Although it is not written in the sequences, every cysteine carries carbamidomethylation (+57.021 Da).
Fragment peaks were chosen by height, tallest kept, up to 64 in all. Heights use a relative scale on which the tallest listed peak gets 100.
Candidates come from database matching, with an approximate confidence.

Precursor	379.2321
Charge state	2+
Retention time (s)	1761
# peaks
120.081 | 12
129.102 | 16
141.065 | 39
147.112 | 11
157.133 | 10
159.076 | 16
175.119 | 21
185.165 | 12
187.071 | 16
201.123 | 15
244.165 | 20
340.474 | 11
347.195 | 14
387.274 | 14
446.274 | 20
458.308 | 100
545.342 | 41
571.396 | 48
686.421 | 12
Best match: ADIALVR
P(correct): 99%
Other contenders: none found
Theoretical neutral mass: 756.4494 Da; Error: +0.3 ppm; Matched intensity: 51%; Bonds covered: 5 of 6; Source protein: tryptase (PRSS22, A0A8C0M273); Position in protein: 140-146; Order not fixed by the main ion series: L5-V6
Assignments:
a2: 159.076
y1: 175.119
b2: 187.071
y3: 387.274
y4: 458.308
y5: 571.396
y6: 686.421

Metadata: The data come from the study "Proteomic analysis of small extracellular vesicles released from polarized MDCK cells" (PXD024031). The sample is from Canis lupus familiaris. Experimental condition: strain: MDCK; material: small extracellular vesicles (100,000 g pellet) from conditioned medium; medium: culture medium without fetal bovine serum. Protein cleavage by trypsin. MS instrument: Q Exactive.